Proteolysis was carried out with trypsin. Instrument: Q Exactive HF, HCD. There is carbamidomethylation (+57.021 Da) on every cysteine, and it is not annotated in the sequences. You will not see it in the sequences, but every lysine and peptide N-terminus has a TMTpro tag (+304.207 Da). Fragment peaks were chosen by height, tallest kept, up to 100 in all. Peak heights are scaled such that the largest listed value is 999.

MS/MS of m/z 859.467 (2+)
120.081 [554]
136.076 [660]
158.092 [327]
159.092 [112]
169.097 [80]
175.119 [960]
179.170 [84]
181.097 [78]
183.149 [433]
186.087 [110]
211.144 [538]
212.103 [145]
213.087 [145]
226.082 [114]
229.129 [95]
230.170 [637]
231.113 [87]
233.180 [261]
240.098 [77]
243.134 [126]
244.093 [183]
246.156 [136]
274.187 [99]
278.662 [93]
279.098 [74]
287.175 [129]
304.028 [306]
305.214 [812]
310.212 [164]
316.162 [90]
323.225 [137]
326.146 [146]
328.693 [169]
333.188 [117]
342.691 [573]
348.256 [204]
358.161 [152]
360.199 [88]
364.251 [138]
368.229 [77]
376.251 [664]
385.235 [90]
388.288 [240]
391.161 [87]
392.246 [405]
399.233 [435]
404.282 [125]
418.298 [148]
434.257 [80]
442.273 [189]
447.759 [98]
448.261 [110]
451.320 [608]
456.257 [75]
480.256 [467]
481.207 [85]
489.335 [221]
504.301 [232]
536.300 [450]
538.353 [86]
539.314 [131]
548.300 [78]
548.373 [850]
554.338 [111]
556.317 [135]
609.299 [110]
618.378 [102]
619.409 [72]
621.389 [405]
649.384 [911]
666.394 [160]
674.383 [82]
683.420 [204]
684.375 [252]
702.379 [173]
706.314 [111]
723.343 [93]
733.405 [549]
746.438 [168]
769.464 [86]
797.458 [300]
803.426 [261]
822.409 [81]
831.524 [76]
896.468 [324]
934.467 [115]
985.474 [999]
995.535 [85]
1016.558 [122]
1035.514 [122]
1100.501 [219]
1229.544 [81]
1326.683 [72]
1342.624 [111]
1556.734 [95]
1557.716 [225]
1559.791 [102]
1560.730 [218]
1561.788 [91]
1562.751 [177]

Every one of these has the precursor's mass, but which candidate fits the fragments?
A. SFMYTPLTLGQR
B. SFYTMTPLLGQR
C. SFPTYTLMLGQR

B.

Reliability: very strong
Interpreted peaks: 120.081 (imm F); 136.076 (imm Y); 158.092 (y1-NH3); 175.119 (y1); 305.214 (tag ion); 360.199 (y3); 364.251 (a1); 392.246 (b1); 456.257 (y4-NH3); 539.314 (b2); 666.394 (y6-NH3); 674.383 (a3); 683.420 (y6); 702.379 (b3); 803.426 (b4); 934.467 (b5); 1016.558 (y9); 1035.514 (b6); 1326.683 (y11)
Further peaks fit a co-eluting peptide: AIEDYVNEFSAR, charge 2, m/z 859.44; its peaks: 246.156 (y2); 333.188 (y3); 480.256 (y4); 489.335 (b2); 609.299 (y5); 618.378 (b3); 723.343 (y6); 733.405 (b4); 822.409 (y7); 896.468 (b5); 985.474 (y8); 995.535 (b6); 1100.501 (y9); 1229.544 (y10); 1342.624 (y11)